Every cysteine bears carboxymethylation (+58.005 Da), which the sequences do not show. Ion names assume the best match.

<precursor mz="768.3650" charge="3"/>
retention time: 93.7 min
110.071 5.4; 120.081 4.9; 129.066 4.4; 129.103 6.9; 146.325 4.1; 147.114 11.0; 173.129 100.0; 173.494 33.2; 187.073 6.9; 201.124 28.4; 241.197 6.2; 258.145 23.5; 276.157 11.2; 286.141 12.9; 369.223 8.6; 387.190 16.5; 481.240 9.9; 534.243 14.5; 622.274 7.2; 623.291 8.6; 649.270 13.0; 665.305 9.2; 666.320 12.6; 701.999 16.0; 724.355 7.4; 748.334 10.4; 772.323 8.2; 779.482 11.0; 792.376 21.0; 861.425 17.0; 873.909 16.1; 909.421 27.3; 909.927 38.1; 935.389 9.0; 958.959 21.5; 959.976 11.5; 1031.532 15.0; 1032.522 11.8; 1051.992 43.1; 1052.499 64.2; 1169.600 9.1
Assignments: y1 147.114 | y2 276.157 | y4 534.243 | y5 649.270 | y6 748.334 | y7 861.425 | y9 1031.532 | y13++ 792.376 | y14++ 873.909 | y15++ 909.421 | y16++ 958.959 | y18++ 1051.992 | b2 201.124 | b3 258.145 | b4 387.190 | b12++ 665.305 | y1-H2O 129.103 | a2 173.129 | internal GE 187.073 | internal GEV 286.141 | H immonium 110.071 | y15++ M+1 909.927 | y18++ M+1 1052.499
Peptide: SLGEVAYHDYHGILVDEEEK, 0.99
PTMs: none; Formula: C102H151N25O36; Precursor error: -0.9 ppm; Share of listed intensity explained: 74%; From protein: Alpha-adducin (ADD1, P35611); Specificity: one end was not made by the enzyme; Order not shown by the fragments: S1-L2, H8-H11

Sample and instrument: Taxon: Homo sapiens. Conditions of this sample: material: immortalized podocytes, streptavidin pulldown; treatment: BioID bait Rac1; genotype: nucleotide-free mutant. Proteolysis was carried out with trypsin. Spectra from Orbitrap Fusion.